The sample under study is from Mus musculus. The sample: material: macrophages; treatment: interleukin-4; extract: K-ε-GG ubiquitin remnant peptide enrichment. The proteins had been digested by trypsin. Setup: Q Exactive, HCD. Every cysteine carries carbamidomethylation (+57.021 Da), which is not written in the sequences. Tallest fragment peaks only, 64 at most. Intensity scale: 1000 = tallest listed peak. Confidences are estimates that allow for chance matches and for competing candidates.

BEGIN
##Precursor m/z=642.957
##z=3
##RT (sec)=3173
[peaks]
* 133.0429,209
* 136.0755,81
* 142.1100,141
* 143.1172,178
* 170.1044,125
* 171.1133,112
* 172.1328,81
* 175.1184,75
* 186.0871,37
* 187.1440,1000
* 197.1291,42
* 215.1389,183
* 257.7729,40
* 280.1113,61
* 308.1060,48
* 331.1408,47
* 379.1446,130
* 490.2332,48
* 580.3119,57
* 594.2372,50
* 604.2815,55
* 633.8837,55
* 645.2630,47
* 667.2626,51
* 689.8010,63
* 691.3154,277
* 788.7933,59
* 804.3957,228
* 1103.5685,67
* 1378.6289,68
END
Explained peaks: y1 +R 175.1184, y3 +WE 490.2332, y4 +N 604.2815, y5 +S 691.3154, y6 +L 804.3957, y8 +GK[GG] 1103.5685, y10 +CD 1378.6289, y10^2+ 689.8010, b2 +VA 171.1133, b3 +C 331.1408, a2 143.1172, int ACF 379.1446, immonium C(cam) 133.0429
Likeliest peptide: VACFACDGK[GG]LSNWER - 99%
Chemical formula: C81H123N25O26S2; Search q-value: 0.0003; From protein: Baculoviral IAP repeat-containing protein 3 (Birc3, O08863); Taxon: Mus musculus